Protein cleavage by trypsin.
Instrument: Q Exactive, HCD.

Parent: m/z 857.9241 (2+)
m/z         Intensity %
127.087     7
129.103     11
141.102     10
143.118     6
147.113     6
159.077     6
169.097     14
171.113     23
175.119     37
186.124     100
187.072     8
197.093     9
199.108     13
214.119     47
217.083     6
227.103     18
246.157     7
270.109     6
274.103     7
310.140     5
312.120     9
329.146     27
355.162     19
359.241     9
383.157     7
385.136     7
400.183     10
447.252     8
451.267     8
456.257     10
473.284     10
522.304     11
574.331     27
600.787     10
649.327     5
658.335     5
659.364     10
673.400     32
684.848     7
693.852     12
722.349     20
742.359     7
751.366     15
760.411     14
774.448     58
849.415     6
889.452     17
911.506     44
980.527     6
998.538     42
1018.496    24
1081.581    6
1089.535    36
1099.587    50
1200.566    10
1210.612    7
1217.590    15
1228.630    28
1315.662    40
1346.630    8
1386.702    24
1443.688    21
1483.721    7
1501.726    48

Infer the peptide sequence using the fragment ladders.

The precursor ion (m/z 857.9241, charge 2+) has a neutral mass of 1713.834 Da.

With water plus a proton (19.018) as the starting point, the y ladder from the C-terminus reads:
y1 175.119: +156.101 = R
y3 451.267: +276.148 = a gap consistent with L/I + Y
y4 522.304: +71.037 = A
y5 659.364: +137.060 = H
y6 760.411: +101.047 = T
y7 889.452: +129.041 = E
y8 1018.496: +129.044 = E
y9 1089.535: +71.039 = A
y10 1217.590: +128.055 = Q
y11 1346.630: +129.040 = E
y12 1443.688: +97.058 = P
End of the y ladder to MH+: 271.15 = an unassigned stretch

These steps get as far as [gap 271.15]PEQAEETHA[gap 276.148]R, leaving the gaps open.

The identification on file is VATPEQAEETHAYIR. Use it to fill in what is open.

271.15 = VAT (calculated 271.153)
276.148 = YI (calculated 276.147)
The peptide's calculated mass is 1713.832 Da.

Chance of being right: 99%
What each peak is:
a2: 143.118
b2: 171.113
y1: 175.119
int(EQA): 329.146
int(PEQ): 355.162
y3: 451.267
y4: 522.304
y10-NH3^2+: 600.787
y5: 659.364
y12^2+: 722.349
y6: 760.411
precursor-NH3^2+: 849.415
y7: 889.452
y8: 1018.496
y9: 1089.535
y10-NH3: 1200.566
y10: 1217.590
y11: 1346.630
y12: 1443.688